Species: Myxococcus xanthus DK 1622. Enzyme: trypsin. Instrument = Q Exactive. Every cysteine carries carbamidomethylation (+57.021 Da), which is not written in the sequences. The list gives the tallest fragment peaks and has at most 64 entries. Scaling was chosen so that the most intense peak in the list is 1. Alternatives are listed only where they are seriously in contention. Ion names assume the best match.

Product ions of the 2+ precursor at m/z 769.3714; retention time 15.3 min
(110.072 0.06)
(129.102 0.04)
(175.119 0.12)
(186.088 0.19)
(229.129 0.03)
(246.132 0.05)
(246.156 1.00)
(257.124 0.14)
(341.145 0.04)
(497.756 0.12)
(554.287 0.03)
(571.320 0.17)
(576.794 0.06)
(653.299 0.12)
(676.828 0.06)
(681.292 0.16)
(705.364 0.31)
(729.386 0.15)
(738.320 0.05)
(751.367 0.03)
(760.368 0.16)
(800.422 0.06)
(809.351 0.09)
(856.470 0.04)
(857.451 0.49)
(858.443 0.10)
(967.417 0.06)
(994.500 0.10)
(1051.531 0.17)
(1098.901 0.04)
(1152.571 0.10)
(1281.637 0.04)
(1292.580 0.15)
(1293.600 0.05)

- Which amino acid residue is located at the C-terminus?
  Arginine, symbol R.

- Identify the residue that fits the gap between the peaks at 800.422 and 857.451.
  Delta = 57.029; match: glycine (G) (residue mass 57.021).

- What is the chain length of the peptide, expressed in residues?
  16 residues.

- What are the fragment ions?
  175.119: y1, 246.156: y2, 571.320: y5, 729.386: y7, 800.422: y8, 857.451: y9, 994.500: y10, 497.756: y10²⁺, 1051.531: y11, 1152.571: y12, 576.794: y12²⁺, 1281.637: y13, 676.828: y14²⁺, 186.088: b2, 257.124: b3, 681.292: b7, 738.320: b8, 809.351: b9, 967.417: b11, 1292.580: b14, 554.287: y5-NH3, 229.129: a3, 653.299: a7, 760.368: p-H2O²⁺, 110.072: imm(H)

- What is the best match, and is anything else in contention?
  * ANAETGHGAGTPLN[+0.9840]AR: 0.99

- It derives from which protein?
  prolyl oligopeptidase (MXAN_3129, Q1D7P1), residues 688 to 703.

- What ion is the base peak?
  m/z 246.156: y2, the last 2 residues (AR), charge 1+.

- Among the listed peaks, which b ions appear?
  b2, b3, b7, b8, b9, b11 and b14.